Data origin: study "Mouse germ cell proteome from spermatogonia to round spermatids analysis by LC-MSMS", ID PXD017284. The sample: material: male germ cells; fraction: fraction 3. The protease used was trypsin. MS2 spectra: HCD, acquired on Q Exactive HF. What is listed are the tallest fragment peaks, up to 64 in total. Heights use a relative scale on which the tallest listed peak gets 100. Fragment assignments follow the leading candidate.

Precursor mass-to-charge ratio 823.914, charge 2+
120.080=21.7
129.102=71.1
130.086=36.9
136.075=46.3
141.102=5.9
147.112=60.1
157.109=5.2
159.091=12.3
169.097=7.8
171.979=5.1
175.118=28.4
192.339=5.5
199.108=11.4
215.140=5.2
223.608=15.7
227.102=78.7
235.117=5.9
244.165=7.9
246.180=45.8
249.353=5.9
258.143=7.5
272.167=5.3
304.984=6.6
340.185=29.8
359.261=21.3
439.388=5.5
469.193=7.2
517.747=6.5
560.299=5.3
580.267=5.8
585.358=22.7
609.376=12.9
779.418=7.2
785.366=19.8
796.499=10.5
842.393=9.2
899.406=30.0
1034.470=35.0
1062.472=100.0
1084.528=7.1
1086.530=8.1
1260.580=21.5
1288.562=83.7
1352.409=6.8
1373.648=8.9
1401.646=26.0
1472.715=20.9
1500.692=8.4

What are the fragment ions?
| m/z | ion |
|---|---|
| 147.112 | y1 +K |
| 246.180 | y2 +V |
| 359.261 | y3 +I |
| 585.358 | y5 +PE |
| 785.366 | b7 |
| 842.393 | b8 +G |
| 899.406 | b9 +G |
| 1062.472 | b10 +Y |
| 580.267 | b11²⁺ +P |
| 1288.562 | b12 +E |
| 1401.646 | b13 +I |
| 129.102 | y1-H2O |
| 130.086 | y1-NH3 |
| 1472.715 | y14-H2O |
| 1034.470 | a10 |
| 1260.580 | a12 |
| 1373.648 | a13 |
| 199.108 | PE-CO internal |
| 227.102 | PE internal |
| 340.185 | PEI internal |
| 136.075 | immonium Y |
| 159.091 | immonium W |

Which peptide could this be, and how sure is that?
RGQAGWEGGYPEIVK, 99%

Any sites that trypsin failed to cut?
The sequence shows 1: after R1.

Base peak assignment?
m/z 1062.472 is due to b10, that is, the first 10 residues (RGQAGWEGGY), charge 1+.

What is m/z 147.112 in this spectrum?
m/z 147.112 is due to y1, that is, the last residue (K), charge 1+.

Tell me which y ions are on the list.
y1, y2, y3 and y5.